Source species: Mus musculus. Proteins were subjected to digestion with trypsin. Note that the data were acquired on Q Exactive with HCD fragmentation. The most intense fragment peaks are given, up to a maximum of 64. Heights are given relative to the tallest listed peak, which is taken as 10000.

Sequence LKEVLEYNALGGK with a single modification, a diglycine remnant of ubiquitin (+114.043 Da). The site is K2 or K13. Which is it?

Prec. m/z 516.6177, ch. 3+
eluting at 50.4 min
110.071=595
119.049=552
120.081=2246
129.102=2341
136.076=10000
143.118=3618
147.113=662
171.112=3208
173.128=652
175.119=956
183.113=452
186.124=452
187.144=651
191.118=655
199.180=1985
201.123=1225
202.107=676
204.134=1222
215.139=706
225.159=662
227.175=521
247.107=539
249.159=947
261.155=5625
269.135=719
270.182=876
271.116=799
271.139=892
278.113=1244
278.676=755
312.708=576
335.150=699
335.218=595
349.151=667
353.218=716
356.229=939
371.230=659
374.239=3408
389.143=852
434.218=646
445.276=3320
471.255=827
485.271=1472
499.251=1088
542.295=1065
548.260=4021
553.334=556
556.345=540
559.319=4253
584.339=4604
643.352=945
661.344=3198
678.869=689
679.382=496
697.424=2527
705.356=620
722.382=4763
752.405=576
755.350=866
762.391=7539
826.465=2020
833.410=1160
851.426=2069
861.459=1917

Looking at y4 at 374.239, b4 at 584.339 and y7 at 722.382, the match is with K2, not with K13. Answer: K2 (LK(gg)EVLEYNALGGK).

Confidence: 99%
Ions assigned: 147.113 y1, 204.134 y2, 261.155 y3, 374.239 y4, 445.276 y5, 559.319 y6, 722.382 y7, 851.426 y8, 356.229 b2, 485.271 b3, 584.339 b4, 697.424 b5, 826.465 b6, 129.102 y1-H2O, 186.124 y2-H2O, 542.295 y6-NH3, 705.356 y7-NH3, 833.410 y8-H2O, 556.345 a4, 143.118 int(LG-CO), 171.112 int(LG), 278.113 int(YN), 349.151 int(YNA), 471.255 int(K(gg)EV), 136.076 immonium Y